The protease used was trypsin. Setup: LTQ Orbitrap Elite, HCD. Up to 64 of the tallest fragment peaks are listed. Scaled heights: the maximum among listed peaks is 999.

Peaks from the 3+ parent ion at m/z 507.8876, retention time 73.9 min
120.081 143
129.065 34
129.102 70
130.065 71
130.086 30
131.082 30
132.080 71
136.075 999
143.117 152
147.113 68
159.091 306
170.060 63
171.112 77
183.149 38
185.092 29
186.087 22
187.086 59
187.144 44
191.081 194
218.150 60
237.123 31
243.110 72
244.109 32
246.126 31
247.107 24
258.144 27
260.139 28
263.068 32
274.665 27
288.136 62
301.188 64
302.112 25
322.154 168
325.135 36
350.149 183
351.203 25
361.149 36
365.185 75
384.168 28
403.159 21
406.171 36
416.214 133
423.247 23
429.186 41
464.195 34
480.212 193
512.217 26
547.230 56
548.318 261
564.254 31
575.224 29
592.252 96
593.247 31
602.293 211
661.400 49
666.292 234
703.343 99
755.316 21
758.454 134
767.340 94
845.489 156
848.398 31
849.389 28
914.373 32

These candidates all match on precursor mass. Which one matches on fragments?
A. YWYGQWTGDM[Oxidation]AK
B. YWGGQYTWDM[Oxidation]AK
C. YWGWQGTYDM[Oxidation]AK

B

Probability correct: 0.98
Fragment matches:
- immonium Y, 136.08
- immonium W, 159.09
- y5, 666.29
- y5-CH4SO, 602.29
- y4, 480.21
- b2, 350.15
- a2, 322.15
- y4-CH4SO, 416.21
- y6-CH4SO, 703.34
- b5, 592.25
- y6, 767.34
- y3, 365.19
- internal GGQ, 243.11
- y1-H2O, 129.10
- y1, 147.11
- y3-CH4SO, 301.19
- internal TW, 288.14
- y2, 218.15
- internal WGGQ, 429.19
- internal GGQY, 406.17
- y5-NH3++, 325.14
- b4, 464.20
- internal WG, 244.11
- internal DM[Oxidation], 263.07
- a5, 564.25
- y1-NH3, 130.09
- b5-NH3, 575.22
- internal TW-CO, 260.14
- internal WD, 302.11
- internal GQ, 186.09
- b6, 755.32
- internal TWD, 403.16